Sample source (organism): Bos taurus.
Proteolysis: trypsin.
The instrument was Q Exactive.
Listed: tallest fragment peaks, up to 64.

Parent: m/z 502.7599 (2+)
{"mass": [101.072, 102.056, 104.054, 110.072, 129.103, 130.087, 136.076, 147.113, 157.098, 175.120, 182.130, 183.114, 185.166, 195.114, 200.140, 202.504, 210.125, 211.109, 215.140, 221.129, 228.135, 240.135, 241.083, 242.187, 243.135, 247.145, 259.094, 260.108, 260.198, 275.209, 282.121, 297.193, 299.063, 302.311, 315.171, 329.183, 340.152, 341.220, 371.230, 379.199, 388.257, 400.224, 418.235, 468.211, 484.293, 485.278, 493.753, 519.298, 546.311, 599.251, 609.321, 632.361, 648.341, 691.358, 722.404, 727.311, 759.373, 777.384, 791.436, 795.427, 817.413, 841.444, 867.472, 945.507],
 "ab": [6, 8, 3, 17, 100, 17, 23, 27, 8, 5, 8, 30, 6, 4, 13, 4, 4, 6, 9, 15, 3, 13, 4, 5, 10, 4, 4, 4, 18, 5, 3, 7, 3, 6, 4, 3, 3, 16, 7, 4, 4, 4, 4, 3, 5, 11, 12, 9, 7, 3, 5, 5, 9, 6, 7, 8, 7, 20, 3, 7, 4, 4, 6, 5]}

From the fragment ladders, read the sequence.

Precursor record: m/z 502.7599 | charge 2+ | neutral mass 1003.505 Da.

y fragments, read from the C-terminus, starting with one water and one proton (19.018):
y1 147.113: +128.095 = K
y2 260.198: +113.085 = L/I
y3 388.257: +128.059 = Q
y4 519.298: +131.041 = M
y5 648.341: +129.043 = E
y6 777.384: +129.043 = E
Final y -> MH+: 227.13 = perhaps A + R, or L/I + N, or Q + V (order unknown)

The steps fix <227.13>EEMQLK, where a mass stands for residues that they leave open. L = Leu or Ile.

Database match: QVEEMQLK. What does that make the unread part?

227.13: QV, 227.127 by calculation
Peptide mass: 1003.501 Da (calculated).

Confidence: confident
Ion assignments: 101.072 [a1]; 102.056 [immonium E]; 104.054 [immonium M]; 129.103 [y1-H2O]; 130.087 [y1-NH3]; 147.113 [y1]; 200.140 [a2]; 210.125 [b2-H2O]; 211.109 [b2-NH3]; 228.135 [b2]; 242.187 [y2-H2O]; 260.198 [y2]; 329.183 [a3]; 340.152 [b3-NH3]; 371.230 [y3-NH3]; 388.257 [y3]; 468.211 [b4-H2O]; 493.753 [p-H2O^2]; 519.298 [y4]; 599.251 [b5-H2O]; 648.341 [y5]; 727.311 [b6-H2O]; 759.373 [y6-H2O]; 777.384 [y6]